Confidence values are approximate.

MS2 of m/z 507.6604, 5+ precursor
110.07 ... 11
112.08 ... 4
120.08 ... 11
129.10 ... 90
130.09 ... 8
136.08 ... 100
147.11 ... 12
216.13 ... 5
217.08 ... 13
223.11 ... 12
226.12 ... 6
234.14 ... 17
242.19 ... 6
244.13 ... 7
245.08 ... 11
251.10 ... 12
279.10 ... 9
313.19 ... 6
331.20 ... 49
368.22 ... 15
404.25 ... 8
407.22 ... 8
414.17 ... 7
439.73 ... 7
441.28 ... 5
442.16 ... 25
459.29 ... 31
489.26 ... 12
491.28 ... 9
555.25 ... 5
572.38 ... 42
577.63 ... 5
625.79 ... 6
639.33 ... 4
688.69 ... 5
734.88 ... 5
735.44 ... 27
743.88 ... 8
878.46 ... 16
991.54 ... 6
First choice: VKDEFSVDKEASAHISGDKSGLSK (90%)
Theoretical neutral mass: 2533.2660 Da
Mass error: -0.2 ppm
Bonds covered: 8 of 23
Precursor neutral mass: 2533.266 Da
Stretches of unproven order: V1-F5, S6-K9, E10-H14, S16-K19, G21-L22
Peak labels: y1 = 147.11; y2 = 234.14; y4 = 404.25; y5 = 491.28; y9 = 878.46; y9^2 = 439.73; y10 = 991.54; y15^2 = 743.88; y19^3 = 639.33; y1-H2O = 129.10; y1-NH3 = 130.09; y2-H2O = 216.13; y15-H2O^2 = 734.88; imm(H) = 110.07; imm(F) = 120.08

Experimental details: Material from Homo sapiens was analysed. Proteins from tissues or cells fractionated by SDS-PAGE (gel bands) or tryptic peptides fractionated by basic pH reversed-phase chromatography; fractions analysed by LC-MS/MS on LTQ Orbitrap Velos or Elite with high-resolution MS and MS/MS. The peptides come from proteins digested with trypsin. Fragmented by HCD.